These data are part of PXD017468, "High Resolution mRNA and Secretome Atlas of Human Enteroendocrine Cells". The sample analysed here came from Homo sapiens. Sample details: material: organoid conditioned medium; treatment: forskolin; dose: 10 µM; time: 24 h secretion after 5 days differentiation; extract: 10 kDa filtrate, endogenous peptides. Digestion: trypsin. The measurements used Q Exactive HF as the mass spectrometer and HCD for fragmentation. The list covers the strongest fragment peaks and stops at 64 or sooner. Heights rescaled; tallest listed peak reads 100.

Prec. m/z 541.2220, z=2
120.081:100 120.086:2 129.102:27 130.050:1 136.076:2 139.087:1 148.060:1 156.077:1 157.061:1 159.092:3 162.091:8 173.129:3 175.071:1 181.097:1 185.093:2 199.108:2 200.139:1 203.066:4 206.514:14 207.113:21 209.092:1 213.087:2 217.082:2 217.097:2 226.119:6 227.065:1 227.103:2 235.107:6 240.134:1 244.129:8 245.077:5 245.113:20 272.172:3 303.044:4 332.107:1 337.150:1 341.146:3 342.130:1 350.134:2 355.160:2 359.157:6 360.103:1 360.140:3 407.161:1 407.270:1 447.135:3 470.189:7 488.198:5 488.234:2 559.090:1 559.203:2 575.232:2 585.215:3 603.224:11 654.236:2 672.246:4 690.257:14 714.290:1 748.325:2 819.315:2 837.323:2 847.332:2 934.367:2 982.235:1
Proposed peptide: FSDEDKDPE (prob. 0.99)
Mods: none
Error: +4.3 ppm
Explained intensity: 60%
Bond coverage: 6 of 8
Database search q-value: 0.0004
From protein: Neuroendocrine protein 7B2 (SCG5, P05408)
Position in protein: 204-212
Organism: Homo sapiens
Observed mass: 1080.429 Da
Cleavage: one end was not made by the enzyme
Residues the ladder does not order: F1-S2, E4-D5
Fragment assignments: y1 (148.060), y2 (245.113), y3 (360.140), y4 (488.234), y7 (847.332), b2 (235.107), b3 (350.134), b7 (837.323), y1-H2O (130.050), y2-H2O (227.103), y3-H2O (342.130), y6-H2O (714.290), b2-H2O (217.097), b7-H2O (819.315), a2 (207.113), int SD-CO (175.071), int DP-CO (185.093), int SD (203.066), int DP (213.087), int DE-CO (217.082), int DE-H2O (227.065), int DK (244.129), int DE (245.077), int SDE (332.107), int DKD (359.157), int DED (360.103), int SDED (447.135), int DEDK (488.198), Imm-F (120.081)